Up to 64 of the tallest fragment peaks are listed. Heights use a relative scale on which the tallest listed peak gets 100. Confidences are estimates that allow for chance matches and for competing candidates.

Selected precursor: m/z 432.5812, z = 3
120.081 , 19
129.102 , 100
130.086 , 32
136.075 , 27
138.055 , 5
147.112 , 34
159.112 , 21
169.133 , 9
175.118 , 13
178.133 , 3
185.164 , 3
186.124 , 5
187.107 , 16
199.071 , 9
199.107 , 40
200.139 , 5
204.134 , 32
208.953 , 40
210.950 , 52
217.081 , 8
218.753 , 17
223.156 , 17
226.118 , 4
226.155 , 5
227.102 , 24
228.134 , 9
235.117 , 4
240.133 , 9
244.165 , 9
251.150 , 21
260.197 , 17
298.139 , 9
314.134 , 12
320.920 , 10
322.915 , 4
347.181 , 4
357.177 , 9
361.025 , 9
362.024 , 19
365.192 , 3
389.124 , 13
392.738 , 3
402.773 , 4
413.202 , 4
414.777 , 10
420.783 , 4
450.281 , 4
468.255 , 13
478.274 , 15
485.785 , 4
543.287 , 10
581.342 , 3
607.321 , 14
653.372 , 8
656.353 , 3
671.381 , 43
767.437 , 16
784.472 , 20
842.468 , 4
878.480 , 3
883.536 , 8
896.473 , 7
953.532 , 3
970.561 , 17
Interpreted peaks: 147.112 (y1), 204.134 (y2), 671.381 (y6), 784.472 (y7), 392.738 (y7 2+), 883.536 (y8), 970.561 (y9), 485.785 (y9 2+), 413.202 (b4), 129.102 (y1-H2O), 130.086 (y1-NH3), 186.124 (y2-H2O), 187.107 (y2-NH3), 653.372 (y6-H2O), 767.437 (y7-NH3), 953.532 (y9-NH3), 169.133 (a2), 314.134 (internal PES), 468.255 (internal PRVD)
Possible sequences:
#1 VPESVLPRVDGK, 0.99
Molecular formula: C57H98N16O18
Calculated monoisotopic mass: 1294.7245 Da
Error: -2.1 ppm
Source protein: Probable alpha/beta-glucosidase agdC (agdC, Q4WRH9)
Neutral mass: 1294.722 Da
Termini: one end was not made by the enzyme

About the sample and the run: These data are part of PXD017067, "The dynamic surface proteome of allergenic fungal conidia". Experimental condition: organism: Aspergillus fumigatus; strain: CEA17; genotype: wild type. The digestion used trypsin. Instrument: Q Exactive (fragmentation by HCD).